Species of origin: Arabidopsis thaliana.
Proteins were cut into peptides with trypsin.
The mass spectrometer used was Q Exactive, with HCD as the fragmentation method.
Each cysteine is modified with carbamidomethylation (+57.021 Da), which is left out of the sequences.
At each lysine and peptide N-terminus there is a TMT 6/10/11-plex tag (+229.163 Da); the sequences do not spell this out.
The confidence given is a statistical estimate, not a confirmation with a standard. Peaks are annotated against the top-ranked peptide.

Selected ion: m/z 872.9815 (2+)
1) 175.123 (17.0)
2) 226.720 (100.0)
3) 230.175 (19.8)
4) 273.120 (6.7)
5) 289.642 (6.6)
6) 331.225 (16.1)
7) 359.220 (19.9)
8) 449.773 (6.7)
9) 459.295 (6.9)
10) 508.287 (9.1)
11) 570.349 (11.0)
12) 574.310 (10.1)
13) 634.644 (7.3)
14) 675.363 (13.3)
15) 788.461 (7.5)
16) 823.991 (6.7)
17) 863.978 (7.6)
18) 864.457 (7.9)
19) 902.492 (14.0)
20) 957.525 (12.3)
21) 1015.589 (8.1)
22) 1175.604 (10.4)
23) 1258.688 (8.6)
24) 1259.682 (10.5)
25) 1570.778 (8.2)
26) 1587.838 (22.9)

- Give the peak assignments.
  175.123 is y1, 570.349 is y5, 957.525 is y8, 1258.688 is y11, 359.220 is b1, 574.310 is b3, 675.363 is b4, 788.461 is b5, 902.492 is b6, 1015.589 is b7, 1175.604 is b8, 331.225 is a1, 459.295 is a2, 863.978 is precursor-18^2+, 864.457 is precursor-17^2+, 230.175 is cleaved tag, 1259.682 is y11 M+1

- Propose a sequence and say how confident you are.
  * EQSTINLCPQVAR, secure, 99%

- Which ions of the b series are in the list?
  b1, b3, b4, b5, b6, b7 and b8.

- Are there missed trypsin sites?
  No missed cleavages.

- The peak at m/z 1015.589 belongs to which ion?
  What appears at m/z 1015.589 is b7, namely the first 7 residues (EQSTINL), charge 1+.